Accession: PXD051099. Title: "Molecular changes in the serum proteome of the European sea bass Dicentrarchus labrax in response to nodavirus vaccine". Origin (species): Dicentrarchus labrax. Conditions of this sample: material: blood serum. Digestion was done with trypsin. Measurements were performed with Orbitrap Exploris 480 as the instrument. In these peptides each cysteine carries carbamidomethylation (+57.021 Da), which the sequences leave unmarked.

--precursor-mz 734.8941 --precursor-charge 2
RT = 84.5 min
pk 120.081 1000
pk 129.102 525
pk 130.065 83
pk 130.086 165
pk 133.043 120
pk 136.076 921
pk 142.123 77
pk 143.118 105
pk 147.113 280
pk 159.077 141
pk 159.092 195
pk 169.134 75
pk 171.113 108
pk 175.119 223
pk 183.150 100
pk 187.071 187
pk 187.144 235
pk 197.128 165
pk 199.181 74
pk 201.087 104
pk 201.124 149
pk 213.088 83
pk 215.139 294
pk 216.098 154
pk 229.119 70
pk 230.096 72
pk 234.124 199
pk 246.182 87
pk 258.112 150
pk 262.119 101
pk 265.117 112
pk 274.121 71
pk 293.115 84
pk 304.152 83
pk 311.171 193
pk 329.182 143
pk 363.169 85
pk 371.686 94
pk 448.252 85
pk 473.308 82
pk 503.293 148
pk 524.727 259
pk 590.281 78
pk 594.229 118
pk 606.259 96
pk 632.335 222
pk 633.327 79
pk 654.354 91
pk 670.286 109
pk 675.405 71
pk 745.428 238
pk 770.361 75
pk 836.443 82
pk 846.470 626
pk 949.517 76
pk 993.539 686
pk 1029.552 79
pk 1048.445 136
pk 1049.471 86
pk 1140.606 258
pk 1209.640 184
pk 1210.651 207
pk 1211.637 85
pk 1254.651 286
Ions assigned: F immonium 120.081 | y8 993.539 | y7 846.470 | b2 215.139 | y10 1254.651 | y9 1140.606 | y6 745.428 | a2 187.144 | y1 175.119 | y5 632.335 | internal-NF-CO 234.124 | b3-H2O 311.171 | b2-H2O 197.128 | internal-TN 216.098 | y4 503.293 | b3 329.182 | internal-NF 262.119 | internal-TNF 363.169
Assignment: LTNFFTLENITR
Confidence: 99%
Modifications: none; Calculated monoisotopic mass: 1467.7722 Da; Precursor error: +1.0 ppm; Explained intensity: 45%; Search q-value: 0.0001; Observed mass: 1467.774 Da